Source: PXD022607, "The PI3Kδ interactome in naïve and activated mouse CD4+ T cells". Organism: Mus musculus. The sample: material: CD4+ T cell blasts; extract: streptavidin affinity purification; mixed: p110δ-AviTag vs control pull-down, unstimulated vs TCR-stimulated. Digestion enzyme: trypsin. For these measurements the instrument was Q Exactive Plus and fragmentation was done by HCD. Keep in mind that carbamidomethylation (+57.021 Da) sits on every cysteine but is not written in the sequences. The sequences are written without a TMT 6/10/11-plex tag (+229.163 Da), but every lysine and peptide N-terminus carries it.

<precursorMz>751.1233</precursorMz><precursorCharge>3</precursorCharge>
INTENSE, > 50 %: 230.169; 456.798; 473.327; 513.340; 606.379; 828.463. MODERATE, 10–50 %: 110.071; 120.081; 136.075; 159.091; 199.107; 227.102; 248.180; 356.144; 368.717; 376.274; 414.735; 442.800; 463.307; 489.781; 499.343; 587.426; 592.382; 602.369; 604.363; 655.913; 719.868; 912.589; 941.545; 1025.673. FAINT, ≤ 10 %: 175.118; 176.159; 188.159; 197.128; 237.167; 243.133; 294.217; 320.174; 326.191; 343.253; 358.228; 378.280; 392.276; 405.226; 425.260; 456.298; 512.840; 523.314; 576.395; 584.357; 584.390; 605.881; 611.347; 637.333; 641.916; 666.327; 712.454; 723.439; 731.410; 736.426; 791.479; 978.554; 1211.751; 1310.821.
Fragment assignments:
mz,ion
376.274,y1
473.327,y2
237.167,y2++
602.369,y3
731.410,y4
828.463,y5
414.735,y5++
941.545,y6
587.426,b1
294.217,b1++
392.276,b3++
912.589,b4
456.798,b4++
1025.673,b5
513.340,b5++
1211.751,b6
606.379,b6++
1310.821,b7
655.913,b7++
712.454,b8++
456.298,y2-NH3
584.357,y3-H2O
197.128,internal-PV
199.107,internal-PE-CO
227.102,internal-PE
243.133,internal-EL
356.144,internal-PEE
159.091,Imm-W
230.169,tag ion
Suggested sequence: KPVELWVLPEEPK, very high
Elemental formula: C99[13C]12H178N19[15N]3O26 | Calculated mass: 2250.3596 Da | Precursor error: -5.1 ppm | Matched intensity: 71% | Cleavages seen: 11 of 12 | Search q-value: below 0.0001 | Source protein: Junctional adhesion molecule-like (Jaml, Q80UL9) | Measured neutral mass: 2250.348 Da